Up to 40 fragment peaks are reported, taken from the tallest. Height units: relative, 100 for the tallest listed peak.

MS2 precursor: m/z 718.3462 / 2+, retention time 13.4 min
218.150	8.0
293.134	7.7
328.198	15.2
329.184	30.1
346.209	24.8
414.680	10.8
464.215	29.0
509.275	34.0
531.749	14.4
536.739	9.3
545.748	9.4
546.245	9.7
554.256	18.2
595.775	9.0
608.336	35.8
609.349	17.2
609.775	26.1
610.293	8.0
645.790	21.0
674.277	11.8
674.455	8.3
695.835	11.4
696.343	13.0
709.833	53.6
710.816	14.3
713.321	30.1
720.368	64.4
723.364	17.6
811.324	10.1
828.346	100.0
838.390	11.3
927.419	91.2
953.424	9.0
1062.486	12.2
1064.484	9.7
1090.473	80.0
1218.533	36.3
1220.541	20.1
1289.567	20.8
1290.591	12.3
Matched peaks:
| m/z | ion |
|---|---|
| 218.150 | y2+ |
| 328.198 | y3-H2O+ |
| 329.184 | y3-NH3+ |
| 346.209 | y3+ |
| 414.680 | b7++ |
| 464.215 | b8++ |
| 509.275 | y4+ |
| 536.739 | b9-H2O++ |
| 545.748 | b9++ |
| 546.245 | b9++ isotope |
| 608.336 | y5+ |
| 609.775 | b10++ |
| 709.833 | prec-NH3++ |
| 713.321 | b6+ |
| 723.364 | y6+ |
| 811.324 | b7-NH3+ |
| 828.346 | b7+ |
| 838.390 | y7+ |
| 927.419 | b8+ |
| 953.424 | y8+ |
| 1062.486 | a9+ |
| 1090.473 | b9+ |
| 1218.533 | b10+ |
| 1289.567 | b11+ |
Top candidate: (+57.02)-PATRDDDVYQAK
Reliability: moderate

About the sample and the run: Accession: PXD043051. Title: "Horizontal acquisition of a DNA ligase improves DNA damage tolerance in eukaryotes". Organism(s): Adineta vaga. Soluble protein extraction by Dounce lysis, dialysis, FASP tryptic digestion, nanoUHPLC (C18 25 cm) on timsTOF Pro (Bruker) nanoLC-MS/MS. Conditions of this sample: material: whole animal soluble protein extract. The protease used was trypsin. Mass spectrometer: timsTOF Pro.